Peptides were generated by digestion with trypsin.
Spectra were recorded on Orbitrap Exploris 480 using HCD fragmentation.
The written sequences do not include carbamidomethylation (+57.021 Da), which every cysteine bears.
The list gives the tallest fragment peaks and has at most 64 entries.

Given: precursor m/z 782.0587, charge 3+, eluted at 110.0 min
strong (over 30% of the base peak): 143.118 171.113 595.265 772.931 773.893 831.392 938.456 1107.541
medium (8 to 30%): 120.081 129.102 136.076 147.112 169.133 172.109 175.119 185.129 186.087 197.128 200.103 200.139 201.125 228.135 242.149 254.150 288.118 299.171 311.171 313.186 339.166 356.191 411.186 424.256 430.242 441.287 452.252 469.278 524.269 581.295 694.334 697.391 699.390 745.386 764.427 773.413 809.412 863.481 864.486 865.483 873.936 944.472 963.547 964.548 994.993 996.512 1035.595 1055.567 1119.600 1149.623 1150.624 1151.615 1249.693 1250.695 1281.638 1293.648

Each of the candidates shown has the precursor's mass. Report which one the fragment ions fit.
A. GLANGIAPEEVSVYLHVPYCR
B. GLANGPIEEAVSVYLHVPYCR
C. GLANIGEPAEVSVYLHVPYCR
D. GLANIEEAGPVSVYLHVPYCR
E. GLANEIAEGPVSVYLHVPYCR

Candidate D.

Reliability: confident
Marked peaks: y1 at 175.12, y4 at 595.27, y5 at 694.33, y6 at 831.39, y7 at 944.47, y8 at 1107.54, y10 at 1293.65, y12(2+) at 745.39, y13(2+) at 773.89, y14(2+) at 809.41, y15(2+) at 873.94, y16(2+) at 938.46, y17(2+) at 994.99, b2 at 171.11, b3 at 242.15, b4 at 356.19, b5 at 469.28, b4-NH3 at 339.17, b5-NH3 at 452.25, b6-NH3 at 581.30, b19-H2O(2+) at 996.51, a2 at 143.12, internal-PV-CO at 169.13, internal-LA at 185.13, internal-AN at 186.09, internal-PV at 197.13, internal-NI-CO at 200.14, internal-NI at 228.14, internal-GPV at 254.15, internal-LAN at 299.17, imm(Y) at 136.08